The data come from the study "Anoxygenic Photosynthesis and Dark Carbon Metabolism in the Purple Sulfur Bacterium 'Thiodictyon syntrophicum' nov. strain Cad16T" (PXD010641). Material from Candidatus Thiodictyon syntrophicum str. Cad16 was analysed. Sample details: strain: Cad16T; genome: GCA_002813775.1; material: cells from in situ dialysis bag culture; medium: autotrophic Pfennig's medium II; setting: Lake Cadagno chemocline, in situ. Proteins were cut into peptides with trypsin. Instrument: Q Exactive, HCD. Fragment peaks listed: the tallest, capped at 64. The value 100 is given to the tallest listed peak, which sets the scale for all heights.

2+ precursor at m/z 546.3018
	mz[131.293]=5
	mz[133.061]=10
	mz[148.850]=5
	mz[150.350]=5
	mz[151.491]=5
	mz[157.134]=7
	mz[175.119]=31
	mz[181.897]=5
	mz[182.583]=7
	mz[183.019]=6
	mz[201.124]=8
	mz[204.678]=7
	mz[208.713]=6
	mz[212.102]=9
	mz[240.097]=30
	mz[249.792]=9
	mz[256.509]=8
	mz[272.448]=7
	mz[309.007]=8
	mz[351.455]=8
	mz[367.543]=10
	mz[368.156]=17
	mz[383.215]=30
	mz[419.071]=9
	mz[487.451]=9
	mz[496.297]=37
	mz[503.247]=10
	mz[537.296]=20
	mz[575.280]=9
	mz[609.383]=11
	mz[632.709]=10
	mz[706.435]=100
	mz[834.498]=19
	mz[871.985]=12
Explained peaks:
175.12  y1
240.10  b2-H2O
368.16  b3-H2O
383.22  y3
496.30  y4
537.30  precursor-H2O²⁺
609.38  y5
706.44  y6
834.50  y7
Candidate sequences: {"QEQPLLAHR": "99%"}
Calculated monoisotopic mass: 1090.5883 Da
Error: +0.6 ppm
Matched intensity: 60%
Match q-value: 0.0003
Taxon: Candidatus Thiodictyon